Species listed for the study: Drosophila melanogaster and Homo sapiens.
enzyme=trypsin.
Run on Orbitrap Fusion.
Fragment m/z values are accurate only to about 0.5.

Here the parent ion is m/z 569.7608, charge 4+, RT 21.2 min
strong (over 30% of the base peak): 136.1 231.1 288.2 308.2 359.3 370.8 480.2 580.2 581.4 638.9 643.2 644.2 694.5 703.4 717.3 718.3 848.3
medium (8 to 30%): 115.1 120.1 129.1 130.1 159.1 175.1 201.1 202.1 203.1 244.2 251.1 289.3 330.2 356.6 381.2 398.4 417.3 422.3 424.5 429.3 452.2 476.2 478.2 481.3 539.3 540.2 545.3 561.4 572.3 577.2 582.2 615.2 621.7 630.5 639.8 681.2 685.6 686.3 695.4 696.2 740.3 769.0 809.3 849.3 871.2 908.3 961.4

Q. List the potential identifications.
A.
1) ADGHVYPMENSNLMHYEIR (very strong)

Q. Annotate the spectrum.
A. Imm-Y at 136.1 | a2+ at 159.1 | y1+ at 175.1 | b3+ at 244.2 | y2+ at 288.2 | y5++ at 359.3 | b7++ at 370.8 | b4+ at 381.2 | y3+ at 417.3 | b5+ at 480.2 | y4+ at 580.2 | y10++ at 638.9 | b6+ at 643.2 | b6+ 13C at 644.2 | y11++ at 703.4 | y5+ at 717.3 | y5+ 13C at 718.3 | b7+ at 740.3 | y12++ at 769.0 | y6+ at 848.3 | y6+ 13C at 849.3 | b8+ at 871.2 | y7+ at 961.4

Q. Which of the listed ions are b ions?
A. b3, b4, b5, b6, b7 and b8.